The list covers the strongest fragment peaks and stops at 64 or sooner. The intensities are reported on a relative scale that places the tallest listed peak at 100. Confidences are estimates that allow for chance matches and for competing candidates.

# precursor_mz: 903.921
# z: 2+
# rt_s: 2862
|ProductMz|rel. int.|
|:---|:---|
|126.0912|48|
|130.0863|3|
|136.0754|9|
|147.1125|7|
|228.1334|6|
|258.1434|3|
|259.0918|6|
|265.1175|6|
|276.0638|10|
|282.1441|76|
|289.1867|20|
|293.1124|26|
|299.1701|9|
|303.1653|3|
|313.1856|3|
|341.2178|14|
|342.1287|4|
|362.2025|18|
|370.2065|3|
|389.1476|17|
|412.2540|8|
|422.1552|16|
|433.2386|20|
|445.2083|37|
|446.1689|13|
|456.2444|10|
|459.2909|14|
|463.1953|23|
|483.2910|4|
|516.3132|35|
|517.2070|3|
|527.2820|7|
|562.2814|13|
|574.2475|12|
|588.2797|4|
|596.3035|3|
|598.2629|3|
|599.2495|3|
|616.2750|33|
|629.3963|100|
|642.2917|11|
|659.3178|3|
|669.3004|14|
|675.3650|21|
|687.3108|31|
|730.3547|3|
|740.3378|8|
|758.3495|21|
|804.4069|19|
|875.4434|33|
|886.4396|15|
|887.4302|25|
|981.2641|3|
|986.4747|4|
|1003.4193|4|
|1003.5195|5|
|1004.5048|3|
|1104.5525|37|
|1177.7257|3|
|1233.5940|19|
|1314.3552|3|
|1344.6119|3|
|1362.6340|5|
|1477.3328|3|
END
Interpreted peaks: 147.1125 [y1], 362.2025 [y3], 433.2386 [y4], 562.2814 [y5], 675.3650 [y6], 804.4069 [y7], 875.4434 [y8], 1104.5525 [y10], 1233.5940 [y11], 1362.6340 [y12], 282.1441 [b2], 445.2083 [b3], 574.2475 [b4], 130.0863 [y1-NH3], 258.1434 [y2-NH3], 986.4747 [y9-NH3], 1344.6119 [y12-H2O], 265.1175 [b2-NH3], 422.1552 [int YEE], 126.0912 [K(ac)-NH3 immonium], 136.0754 [Y immonium]
Rank 1: (pyro)-QK(ac)YEETQAELEASQK
Certainty: 0.99
Elemental formula: C77H119N19O31
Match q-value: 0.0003
Measured neutral mass: 1805.827 Da

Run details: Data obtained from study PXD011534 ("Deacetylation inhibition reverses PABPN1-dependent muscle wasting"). The sample originates from Mus musculus. Muscle protein reduced (DTT), alkylated (IAA), trypsin-digested; acetyl-lysine peptides enriched with PTMScan immunoaffinity beads, C18 cleanup; one-hour gradient on Q Exactive HF, technical duplicates. Digest: trypsin.